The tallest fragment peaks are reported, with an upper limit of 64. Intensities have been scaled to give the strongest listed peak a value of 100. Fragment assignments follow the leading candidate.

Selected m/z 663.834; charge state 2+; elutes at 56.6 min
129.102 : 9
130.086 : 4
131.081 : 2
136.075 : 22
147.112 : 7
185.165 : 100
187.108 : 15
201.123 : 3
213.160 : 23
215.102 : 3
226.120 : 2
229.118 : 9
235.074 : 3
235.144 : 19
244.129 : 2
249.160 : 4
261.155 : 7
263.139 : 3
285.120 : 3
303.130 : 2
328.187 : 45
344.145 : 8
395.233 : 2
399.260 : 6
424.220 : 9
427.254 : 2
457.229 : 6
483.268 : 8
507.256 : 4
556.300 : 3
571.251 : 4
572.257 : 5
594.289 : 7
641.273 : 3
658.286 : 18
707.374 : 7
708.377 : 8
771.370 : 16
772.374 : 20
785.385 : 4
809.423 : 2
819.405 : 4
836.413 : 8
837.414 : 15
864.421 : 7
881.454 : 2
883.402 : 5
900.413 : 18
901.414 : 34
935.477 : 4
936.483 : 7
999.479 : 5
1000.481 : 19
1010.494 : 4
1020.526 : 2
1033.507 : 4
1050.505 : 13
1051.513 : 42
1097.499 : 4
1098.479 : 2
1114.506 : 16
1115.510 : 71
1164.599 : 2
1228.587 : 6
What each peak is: y1 at 147.112, y2 at 261.155, y3 at 424.220, y4 at 571.251, y5 at 658.286, y6 at 771.370, y7 at 900.413, y8 at 999.479, y9 at 1114.506, b2 at 213.160, b3 at 328.187, b4 at 427.254, b5 at 556.300, y1-H2O at 129.102, y1-NH3 at 130.086, y2-NH3 at 244.129, y4-CH4SO at 507.256, y5-CH4SO at 594.289, y6-CH4SO at 707.374, y7-CH4SO at 836.413, y8-CH4SO at 935.477, y9-CH4SO at 1050.505, a2 at 185.165, a4 at 399.260, int. DV-CO at 187.108, int. LS at 201.123, int. DV at 215.102, int. ID at 229.118, int. SM(+15.99) at 235.074, int. DVE at 344.145, int. IDVE at 457.229, immonium Y at 136.075
Likeliest peptide: VIDVELSM(+15.99)YNK
Confidence: firm, 99%
Lower-ranked matches: none close
PTMs: oxidation on M8
Elemental formula: C58H95N13O20S
Explained intensity: 56%
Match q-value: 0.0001
Protein: RRM domain-containing protein (KIW84_051668, A0A9D4WMP7)
Protein positions: 122-132
Protein's organism: Pisum sativum
Order taken from the database: V1-I2

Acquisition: The sample under study is from Lathyrus oleraceus. Experimental condition: material: chloroplast membrane fraction; extract: sucrose gradient membrane fraction, in-gel tryptic digest. Proteolytic enzyme: trypsin. These spectra were measured on Orbitrap Eclipse.